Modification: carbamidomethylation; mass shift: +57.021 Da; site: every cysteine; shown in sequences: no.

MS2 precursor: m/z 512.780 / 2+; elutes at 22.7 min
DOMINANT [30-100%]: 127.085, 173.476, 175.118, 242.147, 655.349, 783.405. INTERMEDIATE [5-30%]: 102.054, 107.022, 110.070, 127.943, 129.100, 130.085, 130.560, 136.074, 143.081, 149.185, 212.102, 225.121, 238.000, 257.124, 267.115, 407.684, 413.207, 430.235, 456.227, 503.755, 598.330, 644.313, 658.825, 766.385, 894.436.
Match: IQQGPAPGTR
Confidence: 99%
Modifications: none; Formula: C43H73N15O14; Monoisotopic mass: 1023.5461 Da; Matched intensity: 51%; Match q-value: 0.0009
Fragment annotation: 175.118 [y1+], 225.121 [b2-NH3+], 242.147 [b2+], 257.124 [internal-QQ], 413.207 [y4-NH3+], 430.235 [y4+], 456.227 [y9++], 598.330 [y6+], 655.349 [y7+], 766.385 [y8-NH3+], 783.405 [y8+], 894.436 [y9-NH3+]

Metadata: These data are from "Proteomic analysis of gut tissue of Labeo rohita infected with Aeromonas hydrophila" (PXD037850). The biological material was derived from Labeo rohita. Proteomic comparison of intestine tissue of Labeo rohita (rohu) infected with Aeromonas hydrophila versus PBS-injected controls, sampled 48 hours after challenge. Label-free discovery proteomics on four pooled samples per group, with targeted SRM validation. Conditions of this sample: material: intestine tissue; treatment: vehicle (PBS injection); time: 48 hours post infection. For digestion, trypsin was used. Instrument used: Orbitrap Fusion. Fragmentation used: HCD.